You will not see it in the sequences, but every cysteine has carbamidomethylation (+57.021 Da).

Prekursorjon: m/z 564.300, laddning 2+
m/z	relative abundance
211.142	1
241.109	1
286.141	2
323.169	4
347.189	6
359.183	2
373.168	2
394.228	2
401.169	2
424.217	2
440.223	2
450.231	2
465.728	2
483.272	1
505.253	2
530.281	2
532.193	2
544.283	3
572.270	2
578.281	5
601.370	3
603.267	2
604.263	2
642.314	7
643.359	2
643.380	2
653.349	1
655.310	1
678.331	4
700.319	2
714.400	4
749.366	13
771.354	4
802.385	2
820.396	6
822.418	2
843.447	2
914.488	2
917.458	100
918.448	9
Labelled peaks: y3 +AEK 347.189, y6 +TTE 678.331, y7 +A 749.366, y8 +A 820.396, y9 +P 917.458, b2 +PI 211.142, y8-H2O 802.385, y9-H2O++ 450.231
Match: PIPAATTEAEK
Probability correct: 99%
Modifications: none
Chemical formula: C49H82N12O18
Theoretical neutral mass: 1126.5870 Da
Bond coverage: 5 of 10
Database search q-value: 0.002
Cleavage: one end was not made by the enzyme
Stretches of unproven order: P1-I2, T6-E8, A9-K11

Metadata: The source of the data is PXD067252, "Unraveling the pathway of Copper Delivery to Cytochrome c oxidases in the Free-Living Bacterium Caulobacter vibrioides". The sample material stems from Caulobacter vibrioides NA1000. Sample conditions: strain: NA1000; material: whole cells. Proteins were proteolysed with trypsin. The mass spectrometer used for acquisition was timsTOF Pro.